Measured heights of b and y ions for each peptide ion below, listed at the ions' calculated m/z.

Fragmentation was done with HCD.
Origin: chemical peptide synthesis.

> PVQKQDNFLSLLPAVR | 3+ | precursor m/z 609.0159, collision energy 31
755.477 / 100 y7
442.277 / 92 y4
555.361 / 32 y5
868.561 / 25 y8
668.445 / 23 y6
197.128 / 13 b2
479.243 / 12 b8++
325.187 / 12 b3
957.479 / 10 b8
221.642 / 9 y4++
175.119 / 7 y1
579.301 / 6 b10++
810.410 / 6 b7
696.367 / 4 b6
535.785 / 4 b9++
405.709 / 4 b7++
1015.630 / 3 y9
345.224 / 3 y3
635.843 / 3 b11++
750.930 / 3 y13++
1157.595 / 2 b10
581.341 / 2 b5
278.184 / 2 y5++
1070.563 / 2 b9
453.282 / 2 b4
814.960 / 2 y14++
864.494 / 2 y15++
348.687 / 2 b6++
274.187 / 1 y2
1244.700 / 1 y11
1129.673 / 1 y10
1270.679 / 1 b11
1372.758 / 1 y12

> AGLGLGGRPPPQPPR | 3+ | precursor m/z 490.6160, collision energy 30
614.849 / 100 y12++
529.796 / 69 y10++
586.338 / 30 y11++
788.441 / 11 y7
671.391 / 11 y13++
699.902 / 10 y14++
299.171 / 7 b4
501.286 / 5 y9++
242.150 / 4 b3
394.724 / 4 y7++
369.224 / 3 y3
129.066 / 3 b2
594.336 / 2 y5
691.389 / 2 y6
175.119 / 1 y1
346.198 / 1 y6++
412.255 / 1 b5

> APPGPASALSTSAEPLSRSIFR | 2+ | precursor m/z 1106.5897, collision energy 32
1071.071 / 100 y21++
1022.545 / 89 y20++
975.573 / 47 y8
169.097 / 33 b2
175.119 / 30 y1
945.508 / 21 y18++
1237.606 / 20 b14
946.000 / 18 b20++
522.303 / 16 y4
974.018 / 12 y19++
762.414 / 12 b9
323.171 / 11 b4
649.330 / 10 b8
861.463 / 7 y16++
1450.765 / 7 y13
491.261 / 7 b6
1175.653 / 6 y10
578.293 / 6 b7
420.224 / 6 b5
266.150 / 5 b3
1019.534 / 5 b21++
1947.029 / 5 y19
1037.526 / 5 b12
1363.733 / 5 y12
322.187 / 4 y2
817.947 / 4 y15++
1262.685 / 4 y11
682.370 / 4 y12++

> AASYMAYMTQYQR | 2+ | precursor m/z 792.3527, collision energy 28
1060.488 / 100 y8
989.451 / 92 y7
826.388 / 58 y6
1191.529 / 46 y9
695.347 / 46 y5
594.299 / 17 y4
230.114 / 17 b3
466.241 / 15 y3
175.119 / 12 y1
524.217 / 9 b5
143.081 / 8 b2
393.177 / 7 b4
595.254 / 7 b6
303.178 / 7 y2
1354.592 / 4 y10
758.318 / 3 b7
1441.624 / 3 y11
596.268 / 2 y9++

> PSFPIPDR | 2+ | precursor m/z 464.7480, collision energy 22
597.336 / 100 y5
332.160 / 29 b3
185.092 / 26 b2
744.404 / 25 y6
372.706 / 25 y6++
831.436 / 18 y7
387.199 / 11 y3
299.171 / 6 y5++
175.119 / 6 y1
542.297 / 4 b5
500.283 / 4 y4
754.377 / 2 b7
429.213 / 1 b4
639.350 / 1 b6

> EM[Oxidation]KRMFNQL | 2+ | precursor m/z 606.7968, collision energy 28
541.250 / 100 b8++
953.433 / 67 b7
936.508 / 52 y7
542.276 / 46 y8++
839.390 / 43 b6
260.160 / 34 y2
477.220 / 29 b7++
561.281 / 24 b4
374.203 / 22 y3
692.322 / 19 b5

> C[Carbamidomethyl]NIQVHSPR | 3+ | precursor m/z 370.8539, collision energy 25
496.263 / 100 y4
418.741 / 87 y7++
359.204 / 80 y3
475.762 / 64 y8++
298.169 / 56 y5++
595.331 / 48 y5
362.198 / 47 y6++
248.635 / 47 y4++
723.390 / 32 y6
175.119 / 30 y1
272.172 / 29 y2
275.081 / 24 b2
388.165 / 11 b3
376.679 / 4 b6++
615.292 / 3 b5